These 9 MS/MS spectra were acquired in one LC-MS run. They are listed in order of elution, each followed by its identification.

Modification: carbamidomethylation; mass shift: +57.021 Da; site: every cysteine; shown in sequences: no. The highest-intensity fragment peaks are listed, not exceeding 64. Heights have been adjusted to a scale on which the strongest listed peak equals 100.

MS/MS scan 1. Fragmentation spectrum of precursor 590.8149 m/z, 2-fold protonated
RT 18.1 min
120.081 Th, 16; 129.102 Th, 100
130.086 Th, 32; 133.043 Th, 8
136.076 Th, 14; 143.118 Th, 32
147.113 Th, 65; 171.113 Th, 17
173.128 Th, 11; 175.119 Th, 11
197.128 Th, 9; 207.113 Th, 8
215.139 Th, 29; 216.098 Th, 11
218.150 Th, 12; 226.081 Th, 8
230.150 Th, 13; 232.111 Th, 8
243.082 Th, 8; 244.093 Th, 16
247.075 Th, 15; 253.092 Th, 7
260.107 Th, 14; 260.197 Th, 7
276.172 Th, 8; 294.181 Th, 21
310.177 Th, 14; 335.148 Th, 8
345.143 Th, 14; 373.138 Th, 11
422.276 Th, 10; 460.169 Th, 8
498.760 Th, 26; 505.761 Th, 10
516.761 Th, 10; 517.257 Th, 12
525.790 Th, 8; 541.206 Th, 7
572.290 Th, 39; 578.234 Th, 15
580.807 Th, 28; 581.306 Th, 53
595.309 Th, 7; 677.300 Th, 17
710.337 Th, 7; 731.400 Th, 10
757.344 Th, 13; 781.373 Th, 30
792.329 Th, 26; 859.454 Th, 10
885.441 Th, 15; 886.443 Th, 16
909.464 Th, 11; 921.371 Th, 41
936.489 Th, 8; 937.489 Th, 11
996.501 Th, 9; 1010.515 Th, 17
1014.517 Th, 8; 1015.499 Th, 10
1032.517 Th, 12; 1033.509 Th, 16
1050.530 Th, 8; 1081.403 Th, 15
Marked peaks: 147.113 y1 +K, 310.177 y2 +Y, 595.309 y5 +EGV, 710.337 y6 +D, 781.373 y7 +A, 909.464 y8 +K, 1010.515 y9 +T, 505.761 y9(2+), 171.113 b2 +AV, 129.102 y1-H2O, 130.086 y1-NH3, 143.118 a2, 373.138 int(ADEG), 136.076 imm. Y
Matches:
#1 AVTKADEGVYK (99%)
Probably co-isolated: VCEDVNECR [z=2] - 175.119 y1, 260.107 b2, 335.148 y2, 578.234 y4, 677.300 y5, 792.329 y6, 921.371 y7, 1081.403 y8

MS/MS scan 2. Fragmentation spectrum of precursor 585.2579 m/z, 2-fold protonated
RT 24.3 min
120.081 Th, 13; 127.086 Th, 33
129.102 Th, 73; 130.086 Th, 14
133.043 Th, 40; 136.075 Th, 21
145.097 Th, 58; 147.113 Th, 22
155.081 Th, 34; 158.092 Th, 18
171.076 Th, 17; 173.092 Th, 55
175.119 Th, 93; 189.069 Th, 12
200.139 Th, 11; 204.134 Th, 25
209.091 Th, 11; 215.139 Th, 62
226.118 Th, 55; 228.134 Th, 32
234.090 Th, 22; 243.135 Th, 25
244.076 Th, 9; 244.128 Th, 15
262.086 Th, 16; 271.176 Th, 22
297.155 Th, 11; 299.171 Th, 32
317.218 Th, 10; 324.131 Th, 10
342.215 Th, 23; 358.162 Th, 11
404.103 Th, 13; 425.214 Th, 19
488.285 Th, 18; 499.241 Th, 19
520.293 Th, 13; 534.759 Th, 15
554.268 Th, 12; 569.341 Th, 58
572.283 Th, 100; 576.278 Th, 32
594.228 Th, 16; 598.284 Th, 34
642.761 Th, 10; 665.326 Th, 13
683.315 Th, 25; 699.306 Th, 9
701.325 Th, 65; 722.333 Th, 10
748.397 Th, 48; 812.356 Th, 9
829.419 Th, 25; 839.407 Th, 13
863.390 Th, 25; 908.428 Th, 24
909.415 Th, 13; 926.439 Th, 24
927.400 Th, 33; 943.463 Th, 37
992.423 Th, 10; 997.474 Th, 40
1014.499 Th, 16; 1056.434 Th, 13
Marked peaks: 147.113 y1 +K, 204.134 y2 +G, 317.218 y3 +I, 748.397 y7, 908.428 y8 +C, 262.086 b2 +CT, 129.102 y1-H2O, 130.086 y1-NH3, 244.076 b2-H2O, 404.103 b3-H2O, 133.043 a1, 234.090 a2, 136.075 imm. Y
Matches:
#1 CTCPNGYIGK (99%)

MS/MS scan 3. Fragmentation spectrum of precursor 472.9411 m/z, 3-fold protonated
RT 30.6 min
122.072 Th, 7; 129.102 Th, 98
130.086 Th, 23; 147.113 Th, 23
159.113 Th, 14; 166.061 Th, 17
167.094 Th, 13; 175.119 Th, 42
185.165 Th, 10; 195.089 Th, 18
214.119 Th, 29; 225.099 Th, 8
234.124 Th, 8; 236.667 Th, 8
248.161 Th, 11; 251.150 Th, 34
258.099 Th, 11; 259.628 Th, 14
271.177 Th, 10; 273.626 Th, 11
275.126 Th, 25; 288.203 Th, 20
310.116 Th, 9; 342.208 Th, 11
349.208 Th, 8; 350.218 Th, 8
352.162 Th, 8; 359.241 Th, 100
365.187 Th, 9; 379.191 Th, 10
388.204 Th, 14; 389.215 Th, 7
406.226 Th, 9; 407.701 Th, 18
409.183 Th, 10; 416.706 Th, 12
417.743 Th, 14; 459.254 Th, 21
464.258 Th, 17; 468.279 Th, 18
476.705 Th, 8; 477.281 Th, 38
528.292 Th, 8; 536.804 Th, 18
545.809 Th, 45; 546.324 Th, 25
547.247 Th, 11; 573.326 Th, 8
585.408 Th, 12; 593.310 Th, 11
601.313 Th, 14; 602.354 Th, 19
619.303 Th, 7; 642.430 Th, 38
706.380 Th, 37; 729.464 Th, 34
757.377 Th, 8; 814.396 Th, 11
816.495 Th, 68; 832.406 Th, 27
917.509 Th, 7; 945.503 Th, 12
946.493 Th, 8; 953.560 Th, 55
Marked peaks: 175.119 y1 +R, 288.203 y2 +I, 359.241 y3 +A, 236.667 y4(2+) +L, 585.408 y5 +L, 642.430 y6 +G, 729.464 y7 +S, 816.495 y8 +S, 953.560 y9 +H, 477.281 y9(2+), 545.809 y10(2+) +H, 602.354 y11(2+) +I, 214.119 b3 +GGV, 464.258 b5 +IH, 832.406 b9, 416.706 b9(2+), 271.177 y2-NH3, 468.279 y9-H2O(2+), 536.804 y10-H2O(2+), 757.377 b8-H2O, 379.191 b8-H2O(2+), 814.396 b9-H2O, 407.701 b9-H2O(2+), 225.099 int(HS), 251.150 int(IH), 275.126 int(HH), 350.218 int(VIH)
Matches:
#1 GGVIHHSSGLLAIR (99%)

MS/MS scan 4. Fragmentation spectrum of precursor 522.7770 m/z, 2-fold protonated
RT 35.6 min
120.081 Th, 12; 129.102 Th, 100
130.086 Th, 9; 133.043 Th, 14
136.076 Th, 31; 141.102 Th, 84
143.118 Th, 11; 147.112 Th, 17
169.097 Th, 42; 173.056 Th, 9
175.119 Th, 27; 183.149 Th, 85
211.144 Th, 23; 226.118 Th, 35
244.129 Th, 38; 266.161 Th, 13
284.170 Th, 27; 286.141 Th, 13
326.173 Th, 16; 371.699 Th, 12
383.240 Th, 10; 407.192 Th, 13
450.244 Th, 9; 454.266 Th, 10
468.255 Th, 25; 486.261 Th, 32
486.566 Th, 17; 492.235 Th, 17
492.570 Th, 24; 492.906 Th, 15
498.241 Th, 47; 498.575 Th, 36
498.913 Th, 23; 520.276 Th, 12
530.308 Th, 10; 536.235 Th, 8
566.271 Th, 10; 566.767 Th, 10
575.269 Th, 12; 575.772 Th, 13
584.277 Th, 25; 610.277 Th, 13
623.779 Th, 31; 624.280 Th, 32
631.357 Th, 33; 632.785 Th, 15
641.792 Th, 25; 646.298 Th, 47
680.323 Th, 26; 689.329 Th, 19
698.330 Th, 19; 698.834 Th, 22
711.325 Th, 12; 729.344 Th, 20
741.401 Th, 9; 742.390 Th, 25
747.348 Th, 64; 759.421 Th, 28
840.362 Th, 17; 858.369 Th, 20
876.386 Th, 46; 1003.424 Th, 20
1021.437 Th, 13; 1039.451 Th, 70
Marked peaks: 147.112 y1 +K, 284.170 y2 +H, 383.240 y3 +V, 530.308 y4 +F, 631.357 y5 +T, 759.421 y6 +Q, 173.056 b2 +DG, 286.141 b3 +L, 129.102 y1-H2O, 130.086 y1-NH3, 266.161 y2-H2O, 741.401 y6-H2O, 742.390 y6-NH3, 371.699 y6-NH3(2+), 120.081 imm. F
Matches:
#1 DGLQTFVHK (90%)

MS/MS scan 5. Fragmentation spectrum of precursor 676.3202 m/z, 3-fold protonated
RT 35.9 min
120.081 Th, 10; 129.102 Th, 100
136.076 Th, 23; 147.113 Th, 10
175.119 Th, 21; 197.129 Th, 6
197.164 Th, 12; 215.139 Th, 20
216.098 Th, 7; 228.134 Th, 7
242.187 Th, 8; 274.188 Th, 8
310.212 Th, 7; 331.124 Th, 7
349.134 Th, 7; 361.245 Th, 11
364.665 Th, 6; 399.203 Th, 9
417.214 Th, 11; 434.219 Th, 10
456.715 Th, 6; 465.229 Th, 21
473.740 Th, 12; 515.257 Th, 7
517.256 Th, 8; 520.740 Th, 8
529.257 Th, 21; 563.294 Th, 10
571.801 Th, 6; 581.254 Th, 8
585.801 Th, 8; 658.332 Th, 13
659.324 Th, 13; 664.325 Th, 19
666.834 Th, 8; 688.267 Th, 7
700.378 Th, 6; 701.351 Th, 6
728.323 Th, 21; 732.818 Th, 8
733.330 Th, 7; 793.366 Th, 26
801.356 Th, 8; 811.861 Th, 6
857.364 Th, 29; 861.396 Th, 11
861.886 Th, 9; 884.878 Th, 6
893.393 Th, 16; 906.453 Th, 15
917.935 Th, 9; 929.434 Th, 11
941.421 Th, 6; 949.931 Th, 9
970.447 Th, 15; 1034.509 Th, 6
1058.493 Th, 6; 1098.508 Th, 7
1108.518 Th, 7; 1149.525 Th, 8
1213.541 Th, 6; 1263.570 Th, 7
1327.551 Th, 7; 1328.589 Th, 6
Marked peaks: 175.119 y1 +R, 274.188 y2 +V, 434.219 y3 +C, 581.254 y4 +M(+15.99), 728.323 y5 +F, 364.665 y5(2+), 857.364 y6 +E, 970.447 y7 +L, 1098.508 y8 +Q, 1213.541 y9 +D, 732.818 y11(2+) +HN, 811.861 y13(2+) +SA, 893.393 y14(2+) +Y, 949.931 y15(2+) +L, 242.187 b2 +KL, 700.378 b6, 465.229 b8(2+) +ND, 529.257 b9(2+) +Q, 585.801 b10(2+) +L, 517.256 y4-CH4SO, 664.325 y5-CH4SO, 793.366 y6-CH4SO, 906.453 y7-CH4SO, 1034.509 y8-CH4SO, 884.878 y14-NH3(2+), 917.935 y15-CH4SO(2+), 941.421 y15-NH3(2+), 399.203 b7-NH3(2+), 456.715 b8-NH3(2+), 520.740 b9-NH3(2+), 120.081 imm. F, 136.076 imm. Y
Matches:
#1 KLYSAHNDQLEFM(+15.99)CVR (99%)

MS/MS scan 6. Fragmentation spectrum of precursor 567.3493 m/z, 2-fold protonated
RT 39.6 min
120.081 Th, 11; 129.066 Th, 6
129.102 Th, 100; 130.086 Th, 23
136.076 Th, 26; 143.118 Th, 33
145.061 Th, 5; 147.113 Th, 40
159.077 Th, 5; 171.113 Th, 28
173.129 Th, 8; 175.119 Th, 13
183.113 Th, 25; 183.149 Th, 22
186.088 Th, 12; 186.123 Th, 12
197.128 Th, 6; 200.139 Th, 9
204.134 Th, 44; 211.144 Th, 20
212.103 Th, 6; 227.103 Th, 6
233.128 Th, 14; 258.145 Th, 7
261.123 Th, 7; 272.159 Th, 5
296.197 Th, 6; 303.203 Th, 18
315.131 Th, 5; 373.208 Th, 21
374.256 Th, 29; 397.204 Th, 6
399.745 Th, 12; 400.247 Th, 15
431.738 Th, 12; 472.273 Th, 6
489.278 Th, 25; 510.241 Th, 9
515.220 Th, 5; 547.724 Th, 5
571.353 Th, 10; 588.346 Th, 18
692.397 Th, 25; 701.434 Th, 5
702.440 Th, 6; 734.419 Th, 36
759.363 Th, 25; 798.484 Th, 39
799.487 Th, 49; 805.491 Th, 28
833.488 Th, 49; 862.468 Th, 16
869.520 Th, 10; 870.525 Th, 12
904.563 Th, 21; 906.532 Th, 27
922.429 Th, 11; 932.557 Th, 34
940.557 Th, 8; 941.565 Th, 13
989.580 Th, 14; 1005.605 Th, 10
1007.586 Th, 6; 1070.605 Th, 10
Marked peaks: 147.113 y1 +K, 397.204 y3 +SY, 692.397 y6 +PVV, 805.491 y7 +L, 906.532 y8 +T, 1005.605 y9 +V, 129.102 y1-H2O, 130.086 y1-NH3, 211.144 b2-NH3, 136.076 imm. Y
Matches:
#1 KVTLPVVSYK (99%)
Probably co-isolated: VATGLGQEAAPLVDKAR [z=3] - 171.113 b2, 175.119 y1, 272.159 b3, 489.278 y4, 588.346 y5, 701.434 y6, 798.484 y7, 869.520 y8, 940.557 y9

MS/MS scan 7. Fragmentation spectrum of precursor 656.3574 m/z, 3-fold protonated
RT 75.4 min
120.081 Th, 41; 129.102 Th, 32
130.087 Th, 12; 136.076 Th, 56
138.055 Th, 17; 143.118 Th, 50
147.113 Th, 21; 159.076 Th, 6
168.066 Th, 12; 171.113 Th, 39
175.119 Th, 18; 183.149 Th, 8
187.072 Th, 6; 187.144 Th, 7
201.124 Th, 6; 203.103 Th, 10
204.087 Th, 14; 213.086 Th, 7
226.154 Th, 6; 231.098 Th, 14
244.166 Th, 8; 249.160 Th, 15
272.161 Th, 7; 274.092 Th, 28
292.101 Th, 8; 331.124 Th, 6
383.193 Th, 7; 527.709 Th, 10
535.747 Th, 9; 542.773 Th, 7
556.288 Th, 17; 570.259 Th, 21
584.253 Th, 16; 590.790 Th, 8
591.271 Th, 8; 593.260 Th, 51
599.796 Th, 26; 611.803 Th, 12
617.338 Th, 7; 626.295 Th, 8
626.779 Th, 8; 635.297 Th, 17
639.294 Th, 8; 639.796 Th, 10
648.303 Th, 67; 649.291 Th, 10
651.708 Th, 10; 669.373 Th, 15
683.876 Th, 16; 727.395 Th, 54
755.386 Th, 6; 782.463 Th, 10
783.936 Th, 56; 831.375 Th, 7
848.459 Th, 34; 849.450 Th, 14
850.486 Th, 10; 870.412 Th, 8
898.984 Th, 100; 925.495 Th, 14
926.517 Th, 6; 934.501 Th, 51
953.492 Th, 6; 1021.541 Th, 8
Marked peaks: 175.119 y1 +R, 556.288 y4 +FAY, 669.373 y5 +L, 782.463 y6 +I, 683.876 y11(2+), 727.395 y12(2+) +S, 783.936 y13(2+) +L, 848.459 y14(2+) +E, 898.984 y15(2+) +T, 934.501 y16(2+) +A, 171.113 b2 +VA, 272.161 b3 +T, 925.495 y16-H2O(2+), 383.193 b4-H2O, 143.118 a2, 244.166 a3, 159.076 int(GE-CO), 187.072 int(GE), 201.124 int(LS), 203.103 int(TE-CO), 213.086 int(TE-H2O), 231.098 int(TE), 120.081 imm. F, 136.076 imm. Y
Matches:
#1 VATELSGEREIILFAYR (99%)

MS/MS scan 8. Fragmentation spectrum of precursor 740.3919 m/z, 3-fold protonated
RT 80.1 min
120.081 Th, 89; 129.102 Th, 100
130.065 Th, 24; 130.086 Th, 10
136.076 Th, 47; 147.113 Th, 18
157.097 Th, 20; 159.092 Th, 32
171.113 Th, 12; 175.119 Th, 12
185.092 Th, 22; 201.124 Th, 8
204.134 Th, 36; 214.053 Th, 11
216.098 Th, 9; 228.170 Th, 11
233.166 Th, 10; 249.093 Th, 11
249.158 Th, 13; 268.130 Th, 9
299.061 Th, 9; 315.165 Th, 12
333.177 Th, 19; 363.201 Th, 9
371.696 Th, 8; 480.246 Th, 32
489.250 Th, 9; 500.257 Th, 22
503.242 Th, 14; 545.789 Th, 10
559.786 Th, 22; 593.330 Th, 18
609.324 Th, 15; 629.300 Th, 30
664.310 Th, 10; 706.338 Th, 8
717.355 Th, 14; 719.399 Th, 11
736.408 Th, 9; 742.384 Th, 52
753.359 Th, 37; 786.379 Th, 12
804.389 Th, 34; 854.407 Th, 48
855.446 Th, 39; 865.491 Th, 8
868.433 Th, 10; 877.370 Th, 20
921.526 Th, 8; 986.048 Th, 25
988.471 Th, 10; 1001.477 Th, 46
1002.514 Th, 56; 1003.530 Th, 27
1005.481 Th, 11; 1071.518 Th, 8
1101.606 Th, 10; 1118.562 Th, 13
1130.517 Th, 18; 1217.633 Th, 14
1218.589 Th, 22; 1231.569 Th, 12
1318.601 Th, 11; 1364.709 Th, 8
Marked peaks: 175.119 y1 +R, 363.201 y3 +ST, 500.257 y4 +H, 629.300 y5 +E, 742.384 y6 +L, 371.696 y6(2+), 1101.606 y9 +VFI, 921.526 y15(2+), 986.048 y16(2+) +E, 249.093 b2 +TM(+15.99), 1005.481 b8, 503.242 b8(2+), 1118.562 b9 +L, 559.786 b9(2+), 1217.633 b10 +V, 609.324 b10(2+), 1364.709 b11 +F, 185.092 b2-CH4SO, 120.081 imm. F
Matches:
#1 TM(+15.99)ELNRPFLVFILEHSTR (99%)
Probably co-isolated: VKSSEWSPSTEFTCLFEGK [z=3] - 147.113 y1, 204.134 y2, 228.170 b2, 333.177 y3, 480.246 y4, 593.330 y5, 717.355 b6, 753.359 y6, 804.389 b7, 854.407 y7, 988.471 b9, 1001.477 y8, 1130.517 y9, 1231.569 y10, 1318.601 y11

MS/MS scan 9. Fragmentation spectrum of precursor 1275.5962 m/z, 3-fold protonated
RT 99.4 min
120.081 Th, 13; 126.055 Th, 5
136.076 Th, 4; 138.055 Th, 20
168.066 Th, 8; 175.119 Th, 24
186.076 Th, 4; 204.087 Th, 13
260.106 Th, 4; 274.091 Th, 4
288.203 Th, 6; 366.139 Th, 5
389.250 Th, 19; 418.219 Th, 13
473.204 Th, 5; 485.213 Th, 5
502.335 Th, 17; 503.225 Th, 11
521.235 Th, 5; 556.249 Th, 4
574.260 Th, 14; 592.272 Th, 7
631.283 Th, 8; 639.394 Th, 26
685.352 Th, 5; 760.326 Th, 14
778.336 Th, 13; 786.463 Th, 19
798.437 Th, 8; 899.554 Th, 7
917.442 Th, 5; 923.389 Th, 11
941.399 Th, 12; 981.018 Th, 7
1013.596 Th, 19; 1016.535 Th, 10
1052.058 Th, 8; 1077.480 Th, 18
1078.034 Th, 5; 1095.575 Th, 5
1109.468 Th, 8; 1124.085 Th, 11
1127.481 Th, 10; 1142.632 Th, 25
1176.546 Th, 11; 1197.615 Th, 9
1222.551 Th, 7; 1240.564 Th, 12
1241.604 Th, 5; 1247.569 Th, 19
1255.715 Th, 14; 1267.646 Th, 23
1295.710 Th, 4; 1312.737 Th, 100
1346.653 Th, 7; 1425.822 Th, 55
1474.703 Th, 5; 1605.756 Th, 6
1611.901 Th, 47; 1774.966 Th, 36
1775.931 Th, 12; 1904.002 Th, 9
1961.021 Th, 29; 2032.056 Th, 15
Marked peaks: 175.119 y1 +R, 418.219 y3 +GW, 917.442 y7, 1077.480 y8 +C, 1176.546 y9 +V, 1346.653 y11 +VA, 1474.703 y12 +Q, 1605.756 y13 +M, 685.352 b6, 798.437 b7 +I, 120.081 imm. F
Matches:
#1 LVSEQQISENLDSSEGGFDAIMQVAVCEEQIGWR (90%)

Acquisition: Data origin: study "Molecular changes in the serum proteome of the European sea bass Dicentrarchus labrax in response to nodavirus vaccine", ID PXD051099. Material from Dicentrarchus labrax was analysed. The study characterises the serum proteome of European sea bass by shotgun proteomics and compares serum from fish vaccinated against red-spotted grouper nervous necrosis nodavirus (RGNNV) with serum from unvaccinated fish. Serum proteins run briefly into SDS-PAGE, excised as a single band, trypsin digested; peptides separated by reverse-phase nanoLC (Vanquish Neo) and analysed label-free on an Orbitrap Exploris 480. Digestion: trypsin. These spectra were measured on Orbitrap Exploris 480.